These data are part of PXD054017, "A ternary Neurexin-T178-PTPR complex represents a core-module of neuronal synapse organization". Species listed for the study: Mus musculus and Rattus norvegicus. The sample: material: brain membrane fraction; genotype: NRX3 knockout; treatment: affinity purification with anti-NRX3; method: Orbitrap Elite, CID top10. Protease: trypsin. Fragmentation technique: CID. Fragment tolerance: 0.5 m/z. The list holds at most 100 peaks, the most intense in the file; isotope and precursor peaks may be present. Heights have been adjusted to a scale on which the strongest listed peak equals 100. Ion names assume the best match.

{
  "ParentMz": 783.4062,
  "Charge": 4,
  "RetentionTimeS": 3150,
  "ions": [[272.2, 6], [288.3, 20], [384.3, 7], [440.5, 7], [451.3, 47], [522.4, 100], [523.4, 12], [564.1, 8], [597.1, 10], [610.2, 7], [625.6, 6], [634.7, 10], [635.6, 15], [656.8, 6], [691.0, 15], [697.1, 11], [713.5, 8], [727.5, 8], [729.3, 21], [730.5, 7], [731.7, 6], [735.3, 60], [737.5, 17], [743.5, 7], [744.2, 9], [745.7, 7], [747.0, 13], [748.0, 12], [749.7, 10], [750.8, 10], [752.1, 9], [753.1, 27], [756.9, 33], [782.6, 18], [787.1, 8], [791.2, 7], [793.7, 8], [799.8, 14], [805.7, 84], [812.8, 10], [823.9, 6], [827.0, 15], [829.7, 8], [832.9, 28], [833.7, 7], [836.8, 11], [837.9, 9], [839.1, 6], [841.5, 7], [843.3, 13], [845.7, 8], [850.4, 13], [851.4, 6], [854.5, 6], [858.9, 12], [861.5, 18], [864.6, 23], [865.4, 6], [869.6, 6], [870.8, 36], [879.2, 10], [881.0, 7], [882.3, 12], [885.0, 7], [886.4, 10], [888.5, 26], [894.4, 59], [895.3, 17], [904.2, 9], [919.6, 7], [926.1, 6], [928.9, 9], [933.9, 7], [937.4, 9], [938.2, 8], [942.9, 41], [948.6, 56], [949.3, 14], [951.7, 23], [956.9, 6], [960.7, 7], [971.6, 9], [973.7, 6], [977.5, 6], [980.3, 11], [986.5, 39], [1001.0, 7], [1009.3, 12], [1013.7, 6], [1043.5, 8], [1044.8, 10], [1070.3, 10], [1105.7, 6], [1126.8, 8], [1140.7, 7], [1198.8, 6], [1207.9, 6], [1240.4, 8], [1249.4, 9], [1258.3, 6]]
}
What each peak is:
y(2) 288.3
b(8)(2+) 440.5
y(3) 451.3
y(4) 522.4
y(4)+i 523.4
y(5) 635.6
b(13)(2+) 727.5
b(20)(3+) 735.3
b(15)(2+) 845.7
b(8)-H2O 861.5
y(23)(3+) or b(24)-H2O(3+) 864.6
b(24)(3+) 870.8
b(25)(3+) 894.4
b(26)(3+) 948.6
b(17)(2+) 951.7
b(18)(2+) 980.3
b(27)(3+) 986.5
y(18)(2+) 1013.7
y(9) 1043.5
b(19)(2+) 1044.8
y(19)(2+) 1070.3
b(10) 1105.7
y(20)(2+) 1126.8
Top candidate: NSKPIHTTILNPHVHVIGEDAAC[Trioxidation]IAYIR
ID confidence: 85%
Other possibilities: none of these, probability 15%
Mods: trioxidation on C23 | Calculated monoisotopic mass: 3129.6030 Da | Share of listed intensity explained: 40% | Order taken from the database: N1-T8, N11-H13, V14-H15, V16-I17, A21-C23